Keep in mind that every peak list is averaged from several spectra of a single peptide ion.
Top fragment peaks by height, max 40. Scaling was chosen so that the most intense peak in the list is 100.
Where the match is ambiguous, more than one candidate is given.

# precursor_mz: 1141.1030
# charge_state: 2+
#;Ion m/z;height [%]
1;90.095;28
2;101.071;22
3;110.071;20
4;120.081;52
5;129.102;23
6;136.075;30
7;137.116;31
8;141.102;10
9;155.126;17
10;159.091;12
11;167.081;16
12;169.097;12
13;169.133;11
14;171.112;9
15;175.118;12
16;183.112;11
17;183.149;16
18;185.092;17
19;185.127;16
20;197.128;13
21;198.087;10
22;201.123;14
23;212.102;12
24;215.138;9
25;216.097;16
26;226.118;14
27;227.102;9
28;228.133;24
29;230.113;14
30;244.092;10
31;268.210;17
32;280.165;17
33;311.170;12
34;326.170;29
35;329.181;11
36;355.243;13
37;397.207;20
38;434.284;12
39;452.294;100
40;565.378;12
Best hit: INTQC(cam)TFVENPLDALIPSLK(+8), fairly high
Elemental formula: C95[13C]6H165N23[15N]2O32S
Calculated mass: 2280.1915 Da
Intensity explained: 49%
Residues the ladder does not order: I1-N2, Q4-L15
Peak labels:
101.071 → imm Q
120.081 → imm F
137.116 → y1-H2O
155.126 → y1
228.133 → b2
268.210 → y2
311.170 → b3-H2O
326.170 → int PLD
329.181 → b3
355.243 → y3
397.207 → int PLDA
434.284 → y4-H2O
452.294 → y4
565.378 → y5

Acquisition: The specimen is from Escherichia coli. Fragmentation | HCD.